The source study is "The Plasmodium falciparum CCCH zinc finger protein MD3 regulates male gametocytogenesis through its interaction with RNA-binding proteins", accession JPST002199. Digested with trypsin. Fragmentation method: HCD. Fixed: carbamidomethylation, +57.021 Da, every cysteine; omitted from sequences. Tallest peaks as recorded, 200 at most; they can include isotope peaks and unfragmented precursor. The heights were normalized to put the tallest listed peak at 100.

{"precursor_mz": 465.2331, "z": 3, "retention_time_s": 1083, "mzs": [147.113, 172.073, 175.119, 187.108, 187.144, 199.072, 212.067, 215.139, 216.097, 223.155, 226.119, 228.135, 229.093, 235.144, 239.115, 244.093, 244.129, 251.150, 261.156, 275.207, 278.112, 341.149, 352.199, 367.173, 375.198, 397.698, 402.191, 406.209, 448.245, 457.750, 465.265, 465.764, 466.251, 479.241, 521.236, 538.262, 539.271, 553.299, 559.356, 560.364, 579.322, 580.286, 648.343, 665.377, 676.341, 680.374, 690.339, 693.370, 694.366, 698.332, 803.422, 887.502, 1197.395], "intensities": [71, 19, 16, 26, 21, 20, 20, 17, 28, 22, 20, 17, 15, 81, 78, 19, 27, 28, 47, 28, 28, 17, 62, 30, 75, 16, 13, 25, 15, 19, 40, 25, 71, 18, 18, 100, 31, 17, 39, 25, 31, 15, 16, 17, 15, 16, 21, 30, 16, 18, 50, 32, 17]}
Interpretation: ITHINNYYNNK (prob. 99%)
Mass error: -0.8 ppm; Intensity explained: 35%; Bonds covered: 8 of 10; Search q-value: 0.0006; Neutral mass: 1392.677 Da
Peak labels:
* 147.113 = y1+
* 261.156 = y2+
* 375.198 = y3+
* 538.262 = y4+
* 215.139 = b2+
* 352.199 = b3+
* 579.322 = b5+
* 693.370 = b6+
* 244.129 = y2-NH3+
* 521.236 = y4-NH3+
* 676.341 = b6-NH3+
* 187.144 = a2+
* 665.377 = a6+
* 539.271 = y4+ 13C